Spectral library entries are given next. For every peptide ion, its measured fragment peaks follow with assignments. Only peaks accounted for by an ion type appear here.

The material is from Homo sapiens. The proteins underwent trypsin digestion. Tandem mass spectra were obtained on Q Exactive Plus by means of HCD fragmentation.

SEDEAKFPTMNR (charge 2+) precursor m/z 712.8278
- (102.055 269) (imm E)
- (120.081 244) (imm F)
- (158.093 135) (y1-NH3+)
- (175.119 893) (y1+)
- (189.086 234) (a2+)
- (217.082 245) (b2+)
- (332.108 227) (b3+)
- (618.303 999) (y5+)
- (765.371 762) (y6+)
- (893.469 315) (y7+)
- (964.506 258) (y8+)
Probability: 99%

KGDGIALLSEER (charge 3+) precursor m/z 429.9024
- (102.055 61) (imm E)
- (158.092 95) (y1-NH3+)
- (171.076 37) (b4-NH3++)
- (173.128 55) (int(LS-CO))
- (175.119 351) (y1+)
- (189.087 50) (int(SE-CO))
- (201.123 99) (int(LS))
- (217.082 55) (int(SE))
- (287.135 54) (y2-NH3+)
- (301.151 51) (b3+)
- (304.161 371) (y2+)
- (340.161 34) (b4-H2O+)
- (343.162 34) (int(GDGI))
- (358.171 55) (b4+)
- (415.197 41) (y3-H2O+)
- (433.201 104) (y3+)
- (443.262 85) (a5+)
- (453.243 44) (b5-H2O+)
- (471.255 230) (b5+)
- (502.226 39) (y4-H2O+)
- (514.297 137) (a6+)
- (520.236 999) (y4+)
- (524.281 102) (b6-H2O+)
- (542.293 465) (b6+)
- (615.311 79) (y5-H2O+)
- (627.383 99) (a7+)
- (633.319 472) (y5+)
- (637.366 34) (b7-H2O+)
- (655.377 357) (b7+)
- (746.401 83) (y6+)
Probability: 99%

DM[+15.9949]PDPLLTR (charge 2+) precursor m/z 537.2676
- (175.119 115) (y1+)
- (199.071 86) (b2-CH4SO+)
- (263.069 176) (b2+)
- (276.163 27) (y2+)
- (300.197 64) (y5++)
- (389.250 32) (y3+)
- (397.234 20) (y7-H2O++)
- (502.334 19) (y4+)
- (505.269 39) (precursor-CH4SO++)
- (582.362 33) (y5-NH3+)
- (599.387 999) (y5+)
- (714.413 34) (y6+)
- (811.466 338) (y7+)
Probability: 99%